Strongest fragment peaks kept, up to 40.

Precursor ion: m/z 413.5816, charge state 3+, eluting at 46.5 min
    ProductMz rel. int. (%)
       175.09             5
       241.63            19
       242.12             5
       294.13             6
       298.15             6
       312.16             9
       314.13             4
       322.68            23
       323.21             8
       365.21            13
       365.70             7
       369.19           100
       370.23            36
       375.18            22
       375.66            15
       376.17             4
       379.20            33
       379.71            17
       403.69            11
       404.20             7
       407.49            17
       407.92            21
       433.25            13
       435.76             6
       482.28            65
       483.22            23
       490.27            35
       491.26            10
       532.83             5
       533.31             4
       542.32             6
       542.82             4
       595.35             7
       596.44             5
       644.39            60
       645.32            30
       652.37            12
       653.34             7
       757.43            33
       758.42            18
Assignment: [TMTpro]-QGPGLLGHR, secure
Mods: a TMTpro tag on the N-terminus
Calculated mass: 1237.7216 Da
Mass error: +1.1 ppm
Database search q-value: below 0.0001
Taxon: Streptomyces formicae
Stretches of unproven order: none
Interpreted peaks:
175.09  y1+
241.63  y4++
298.15  y5++
312.16  y2+
322.68  b4++
369.19  y3+
370.23  y3+ iso1
375.18  y7++
379.20  b5++
403.69  y8++
407.92  parent-H2O+++
433.25  b1+
435.76  b6++
482.28  y4+
483.22  y4+ iso1
490.27  b2+
491.26  b2+ iso1
532.83  b8++
595.35  y5+
644.39  b4+
645.32  b4+ iso1
652.37  y6+
653.34  y6+ iso1
757.43  b5+
758.42  b5+ iso1

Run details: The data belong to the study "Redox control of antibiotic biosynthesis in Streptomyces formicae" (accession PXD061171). The sample was prepared from Streptomyces formicae. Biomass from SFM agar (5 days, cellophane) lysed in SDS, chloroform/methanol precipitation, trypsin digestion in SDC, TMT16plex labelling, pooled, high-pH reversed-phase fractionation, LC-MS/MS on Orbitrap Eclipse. Sample details: material: whole-cell biomass; medium: SFM agar; time: 5 days growth. Protease used: trypsin. Instrument and fragmentation method: Orbitrap Eclipse, CID. Fragment tolerance: 0.5 m/z.